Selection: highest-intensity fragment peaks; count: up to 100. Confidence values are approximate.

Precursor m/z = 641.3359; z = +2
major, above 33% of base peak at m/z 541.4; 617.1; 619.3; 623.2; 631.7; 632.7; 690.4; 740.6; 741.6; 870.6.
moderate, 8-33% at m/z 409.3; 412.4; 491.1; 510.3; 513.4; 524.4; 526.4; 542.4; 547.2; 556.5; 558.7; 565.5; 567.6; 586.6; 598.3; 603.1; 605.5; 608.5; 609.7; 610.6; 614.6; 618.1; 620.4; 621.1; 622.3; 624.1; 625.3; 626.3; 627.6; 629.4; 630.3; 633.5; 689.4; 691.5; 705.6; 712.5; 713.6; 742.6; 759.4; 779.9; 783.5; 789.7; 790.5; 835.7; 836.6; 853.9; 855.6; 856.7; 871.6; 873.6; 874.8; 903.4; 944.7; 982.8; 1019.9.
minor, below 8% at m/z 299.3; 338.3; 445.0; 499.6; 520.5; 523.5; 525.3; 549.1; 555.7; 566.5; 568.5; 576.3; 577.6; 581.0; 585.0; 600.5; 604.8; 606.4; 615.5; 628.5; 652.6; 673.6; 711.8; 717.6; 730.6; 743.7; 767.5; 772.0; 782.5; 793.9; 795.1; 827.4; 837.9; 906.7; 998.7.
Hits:
* LGLQSAM[Oxidation]GVAYR [firm, 99%]
Monoisotopic mass: 1280.6547 Da | Explained intensity: 22% | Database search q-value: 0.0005 | Observed mass: 1280.657 Da | Order not shown by the fragments: G8-V9, Y11-R12
Identified fragments: 338.3 -> y2 | 409.3 -> y3 | 412.4 -> b4 | 556.5 -> y10++ | 565.5 -> y5 | 566.5 -> y5 iso1 | 585.0 -> y11++ | 632.7 -> precursor-H2O++ | 712.5 -> y6 | 717.6 -> b7 | 783.5 -> y7 | 855.6 -> b9-H2O | 870.6 -> y8 | 871.6 -> y8 iso1 | 873.6 -> b9 | 874.8 -> b9 iso1 | 944.7 -> b10 | 998.7 -> y9

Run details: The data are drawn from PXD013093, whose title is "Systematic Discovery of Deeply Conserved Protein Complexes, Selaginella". The specimen is from Selaginella moellendorffii. Sample conditions: run type: fraction series; material: green tissue; extract: native protein extract, size exclusion chromatography; fraction: SEC fraction 05. Protease used: trypsin. MS used: Orbitrap Fusion Lumos. Fragments were measured at unit resolution, so match them within 0.5 m/z.